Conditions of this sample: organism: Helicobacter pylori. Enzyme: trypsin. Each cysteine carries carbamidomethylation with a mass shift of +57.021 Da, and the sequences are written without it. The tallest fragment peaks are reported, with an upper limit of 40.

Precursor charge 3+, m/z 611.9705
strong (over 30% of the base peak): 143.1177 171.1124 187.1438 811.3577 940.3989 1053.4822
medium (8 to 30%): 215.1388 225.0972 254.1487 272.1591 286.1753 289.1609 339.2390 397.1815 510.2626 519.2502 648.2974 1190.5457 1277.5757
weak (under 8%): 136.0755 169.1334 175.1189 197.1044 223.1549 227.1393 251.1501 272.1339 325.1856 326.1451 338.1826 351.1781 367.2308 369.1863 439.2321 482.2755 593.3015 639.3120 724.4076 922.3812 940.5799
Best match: GITIATSHIEYETENR
Confidence: very strong, 99%
Lower-ranked matches: nothing close
Molecular formula: C78H124N22O29
Mass error: -0.4 ppm
Cleavages seen: 11 of 15
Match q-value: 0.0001
From protein: Elongation factor Tu (tuf, P56003)
Neutral mass: 1832.890 Da
Order taken from the database: G1-I2, I4-T6, T13-E14
Annotated peaks: 175.1189 y1 +R | 289.1609 y2 +N | 519.2502 y4 +TE | 648.2974 y5 +E | 811.3577 y6 +Y | 940.3989 y7 +E | 1053.4822 y8 +I | 1190.5457 y9 +H | 1277.5757 y10 +S | 171.1124 b2 +GI | 272.1591 b3 +T | 272.1339 y2-NH3 | 397.1815 y6-H2O++ | 922.3812 y7-H2O | 254.1487 b3-H2O | 367.2308 b4-H2O | 143.1177 a2 | 187.1438 int. IT-CO | 197.1044 int. SH-CO | 215.1388 int. IT | 223.1549 int. HI-CO | 225.0972 int. SH | 251.1501 int. HI | 286.1753 int. TIA | 326.1451 int. TSH | 338.1826 int. SHI | 439.2321 int. TSHI | 136.0755 imm(Y)